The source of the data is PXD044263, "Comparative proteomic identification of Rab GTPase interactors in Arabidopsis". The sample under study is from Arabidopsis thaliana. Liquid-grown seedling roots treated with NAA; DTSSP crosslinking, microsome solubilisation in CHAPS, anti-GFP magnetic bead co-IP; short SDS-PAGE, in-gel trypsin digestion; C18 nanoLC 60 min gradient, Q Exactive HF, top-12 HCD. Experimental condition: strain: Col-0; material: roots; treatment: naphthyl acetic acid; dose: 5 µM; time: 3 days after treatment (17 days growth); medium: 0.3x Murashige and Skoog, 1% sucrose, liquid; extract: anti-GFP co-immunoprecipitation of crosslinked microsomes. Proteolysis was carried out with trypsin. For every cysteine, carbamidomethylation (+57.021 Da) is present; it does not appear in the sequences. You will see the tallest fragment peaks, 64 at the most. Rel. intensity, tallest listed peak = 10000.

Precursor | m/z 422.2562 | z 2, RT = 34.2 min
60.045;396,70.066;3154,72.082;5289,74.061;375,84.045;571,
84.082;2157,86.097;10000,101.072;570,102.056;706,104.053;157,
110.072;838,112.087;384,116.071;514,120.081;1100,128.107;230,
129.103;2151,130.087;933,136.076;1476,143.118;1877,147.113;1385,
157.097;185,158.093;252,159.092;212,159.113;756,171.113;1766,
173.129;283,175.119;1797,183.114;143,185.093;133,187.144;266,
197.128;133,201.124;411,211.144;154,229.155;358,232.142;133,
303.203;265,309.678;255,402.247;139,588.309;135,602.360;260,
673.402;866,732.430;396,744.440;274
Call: VAASIINR
ID confidence: 98%
Modified residues: none
Calculated monoisotopic mass: 842.4974 Da
Matched intensity: 55%
Backbone bonds with an ion: 5 of 7
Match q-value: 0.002
Labelled peaks: 60.045: S immonium; 72.082: V immonium; 86.097: L/I immonium; 112.087: R-NH3 immonium; 143.118: a2; 158.093: y1-NH3; 171.113: b2; 173.129: internal SI-CO; 175.119: y1; 183.114: internal SI-H2O; 201.124: internal SI; 402.247: y3; 602.360: y5; 673.402: y6; 744.440: y7